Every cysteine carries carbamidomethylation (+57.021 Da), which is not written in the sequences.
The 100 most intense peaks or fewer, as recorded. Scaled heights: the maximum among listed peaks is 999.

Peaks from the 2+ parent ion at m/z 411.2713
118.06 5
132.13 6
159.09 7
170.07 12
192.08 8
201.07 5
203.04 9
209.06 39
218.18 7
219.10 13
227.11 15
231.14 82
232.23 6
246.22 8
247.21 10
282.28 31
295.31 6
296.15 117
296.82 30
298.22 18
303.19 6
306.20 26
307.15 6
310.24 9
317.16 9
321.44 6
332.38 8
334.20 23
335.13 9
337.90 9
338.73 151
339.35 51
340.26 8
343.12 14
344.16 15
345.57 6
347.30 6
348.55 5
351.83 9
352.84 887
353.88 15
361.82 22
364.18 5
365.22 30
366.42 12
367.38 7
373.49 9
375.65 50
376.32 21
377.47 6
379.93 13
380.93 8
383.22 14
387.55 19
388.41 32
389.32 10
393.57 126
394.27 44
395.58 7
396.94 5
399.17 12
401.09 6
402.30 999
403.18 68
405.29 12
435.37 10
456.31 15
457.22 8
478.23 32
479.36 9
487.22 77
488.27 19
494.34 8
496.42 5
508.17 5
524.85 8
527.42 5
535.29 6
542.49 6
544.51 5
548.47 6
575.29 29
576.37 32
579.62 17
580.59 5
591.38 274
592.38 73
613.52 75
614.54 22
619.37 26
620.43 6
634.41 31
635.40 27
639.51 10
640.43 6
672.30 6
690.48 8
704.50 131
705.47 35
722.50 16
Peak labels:
402.30 precursor-H2O++
352.84 b_6++
591.38 b_5
704.50 b_6
296.15 b_5++
231.14 y_2
613.52 y_5
592.38 b_5 13C
209.06 b_2
705.47 b_6 13C
478.23 b_4
365.22 b_3
614.54 y_5 13C
479.36 b_4 13C
ID: AHRILIV 99%
Elemental formula: C38H68N12O8
Error: -0.3 ppm
Share of listed intensity explained: 65%
Source protein: Chemotaxis protein CheY (cheY, P24072)
Residues: 2-8
Taxon: Bacillus subtilis
Observed mass: 820.528 Da
Peptide ends: one end was not made by the enzyme

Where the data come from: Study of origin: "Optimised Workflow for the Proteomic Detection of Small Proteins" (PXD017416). Sample source (organism): Bacillus subtilis subsp. subtilis str. 168. Conditions of this sample: strain: 168 trp+; material: cells (intracellular proteins); extract: Lys-C digest; method: LTQ Orbitrap Elite, CID. Method used for fragmentation: CID. Expect fragment mass errors of up to 0.5 m/z.